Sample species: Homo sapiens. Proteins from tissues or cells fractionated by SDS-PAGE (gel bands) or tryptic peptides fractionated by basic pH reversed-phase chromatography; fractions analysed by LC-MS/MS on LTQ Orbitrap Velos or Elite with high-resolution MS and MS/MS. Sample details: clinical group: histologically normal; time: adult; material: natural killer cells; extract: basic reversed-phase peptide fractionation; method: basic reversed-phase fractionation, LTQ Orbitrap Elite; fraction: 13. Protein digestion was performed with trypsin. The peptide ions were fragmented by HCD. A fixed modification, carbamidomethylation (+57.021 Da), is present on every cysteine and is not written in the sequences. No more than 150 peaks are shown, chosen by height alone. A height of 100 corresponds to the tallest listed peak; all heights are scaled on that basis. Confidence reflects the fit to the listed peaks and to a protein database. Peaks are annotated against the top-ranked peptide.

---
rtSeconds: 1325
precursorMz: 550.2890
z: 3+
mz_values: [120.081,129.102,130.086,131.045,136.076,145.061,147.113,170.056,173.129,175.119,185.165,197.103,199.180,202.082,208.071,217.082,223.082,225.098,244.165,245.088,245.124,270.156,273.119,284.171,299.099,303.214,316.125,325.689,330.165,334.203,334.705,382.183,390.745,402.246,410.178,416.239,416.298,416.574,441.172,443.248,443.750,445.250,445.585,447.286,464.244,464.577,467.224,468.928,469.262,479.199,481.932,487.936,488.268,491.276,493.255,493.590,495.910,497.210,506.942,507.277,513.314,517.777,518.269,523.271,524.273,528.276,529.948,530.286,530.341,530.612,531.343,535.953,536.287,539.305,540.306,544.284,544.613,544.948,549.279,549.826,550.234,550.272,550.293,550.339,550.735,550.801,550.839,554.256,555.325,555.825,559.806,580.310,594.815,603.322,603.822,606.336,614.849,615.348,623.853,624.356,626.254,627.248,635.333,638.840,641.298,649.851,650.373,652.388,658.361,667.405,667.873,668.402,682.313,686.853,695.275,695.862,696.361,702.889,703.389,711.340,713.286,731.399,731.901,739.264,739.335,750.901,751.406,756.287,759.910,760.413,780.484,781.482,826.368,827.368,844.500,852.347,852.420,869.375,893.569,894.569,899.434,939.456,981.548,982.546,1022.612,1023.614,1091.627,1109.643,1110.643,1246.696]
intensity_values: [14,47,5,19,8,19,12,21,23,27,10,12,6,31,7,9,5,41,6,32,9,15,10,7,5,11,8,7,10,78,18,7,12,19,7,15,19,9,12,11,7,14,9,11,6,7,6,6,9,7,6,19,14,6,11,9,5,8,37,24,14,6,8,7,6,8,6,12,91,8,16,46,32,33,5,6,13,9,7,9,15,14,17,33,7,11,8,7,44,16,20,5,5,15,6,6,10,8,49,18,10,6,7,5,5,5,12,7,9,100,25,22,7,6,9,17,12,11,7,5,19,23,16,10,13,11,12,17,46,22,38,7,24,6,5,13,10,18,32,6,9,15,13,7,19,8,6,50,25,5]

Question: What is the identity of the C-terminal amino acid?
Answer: K, that is, lysine.

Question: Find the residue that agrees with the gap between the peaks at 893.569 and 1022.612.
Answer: The spacing comes out at 129.043. That corresponds to glutamate (E), residue mass 129.043.

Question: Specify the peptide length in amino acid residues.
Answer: Residue count: 15.

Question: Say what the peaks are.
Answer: y(1) +K = 147.113, y(2) +R = 303.214, y(3) +L = 416.298, y(4) +N = 530.341, y(5) +H = 667.405, y(5)++ = 334.203, y(6) +I = 780.484, y(6)++ = 390.745, y(7) +L = 893.569, y(7)++ = 447.286, y(8) +E = 1022.612, y(9) +S = 1109.643, y(9)++ = 555.325, y(10) +H = 1246.696, y(10)++ = 623.853, y(12)++ +AS = 702.889, y(12)+++ = 468.928, y(13)++ +G = 731.399, y(13)+++ = 487.936, y(14)++ +G = 759.910, y(14)+++ = 506.942, b(1) +[Carbamyl]-S = 131.045, b(3) +GG = 245.088, b(4) +A = 316.125, b(7) +SHS = 627.248, b(8) +E = 756.287, b(9) +L = 869.375, y(1)-H2O = 129.102, y(1)-NH3 = 130.086, y(4)-NH3 = 513.314, y(5)-NH3 = 650.373, y(5)-NH3++ = 325.689, y(9)-H2O = 1091.627, y(10)-H2O++ = 614.849, y(11)-H2O++ = 658.361, y(14)-H2O++ = 750.901, b(2)-H2O = 170.056, prec-H2O+++ = 544.284, prec-NH3+++ = 544.613, internal SH-CO = 197.103, internal SE = 217.082, internal SH = 225.098, internal GGAS = 273.119, internal SEL = 330.165, internal SHSE = 441.172, internal SELI = 443.248, internal HSEL = 467.224, y(5)++ isotope = 334.705, y(12)+++ isotope = 469.262, y(13)+++ isotope = 488.268, y(14)+++ isotope = 507.277, y(4) isotope = 531.343, prec-NH3+++ isotope = 544.948, y(9)++ isotope = 555.825, y(10)-H2O++ isotope = 615.348, y(10)++ isotope = 624.356, y(5) isotope = 668.402, y(12)++ isotope = 703.389, y(13)++ isotope = 731.901, y(14)-H2O++ isotope = 751.406, y(14)++ isotope = 760.413, y(6) isotope = 781.482, y(7) isotope = 894.569, y(8) isotope = 1023.614, y(9) isotope = 1110.643

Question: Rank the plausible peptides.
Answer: [Carbamyl]-SGGASHSELIHNLRK - secure, 99%